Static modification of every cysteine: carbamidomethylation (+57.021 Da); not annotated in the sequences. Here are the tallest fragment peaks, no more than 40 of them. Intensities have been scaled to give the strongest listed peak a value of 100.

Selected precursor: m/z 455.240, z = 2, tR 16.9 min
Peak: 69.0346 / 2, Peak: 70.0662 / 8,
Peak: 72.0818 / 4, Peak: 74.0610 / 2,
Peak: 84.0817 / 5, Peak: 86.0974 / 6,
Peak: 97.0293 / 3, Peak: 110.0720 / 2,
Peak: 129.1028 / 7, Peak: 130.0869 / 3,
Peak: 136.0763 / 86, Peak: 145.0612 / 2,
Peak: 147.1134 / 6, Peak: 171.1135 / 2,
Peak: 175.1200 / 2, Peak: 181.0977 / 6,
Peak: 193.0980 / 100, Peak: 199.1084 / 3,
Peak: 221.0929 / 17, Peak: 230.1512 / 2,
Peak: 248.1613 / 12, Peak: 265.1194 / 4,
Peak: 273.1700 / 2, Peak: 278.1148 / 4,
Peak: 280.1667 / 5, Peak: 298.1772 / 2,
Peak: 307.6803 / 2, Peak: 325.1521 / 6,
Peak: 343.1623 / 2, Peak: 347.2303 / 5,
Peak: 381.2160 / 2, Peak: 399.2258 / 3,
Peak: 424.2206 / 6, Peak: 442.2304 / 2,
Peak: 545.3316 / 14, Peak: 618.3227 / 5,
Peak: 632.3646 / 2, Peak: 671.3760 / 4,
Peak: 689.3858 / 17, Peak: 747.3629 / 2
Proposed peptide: GYGSPTVTK
Match probability: 99%
Share of listed intensity explained: 89% | Bond coverage: 6 of 8 | Measured neutral mass: 908.465 Da
Ion assignments: 70.0662 -> P immonium, 72.0818 -> V immonium, 74.0610 -> T immonium, 84.0817 -> K-NH3 immonium, 129.1028 -> y1-H2O, 130.0869 -> y1-NH3, 136.0763 -> Y immonium, 145.0612 -> internal GS, 147.1134 -> y1, 171.1135 -> internal PT-CO, 181.0977 -> internal PT-H2O, 193.0980 -> a2, 199.1084 -> internal PT, 221.0929 -> b2, 230.1512 -> y2-H2O, 248.1613 -> y2, 273.1700 -> y5++, 278.1148 -> b3, 280.1667 -> internal PTV-H2O, 298.1772 -> internal PTV, 307.6803 -> y6-H2O++, 343.1623 -> internal GSPT, 347.2303 -> y3, 399.2258 -> internal PTVT, 545.3316 -> y5, 632.3646 -> y6, 671.3760 -> y7-H2O, 689.3858 -> y7

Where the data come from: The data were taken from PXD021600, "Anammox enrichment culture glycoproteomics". Species listed for the study: Candidatus Kuenenia stuttgartensis and Candidatus Brocadia sapporoensis. The sample: material: enrichment culture biomass. Protein digestion was performed with trypsin. Acquired on Q Exactive with HCD.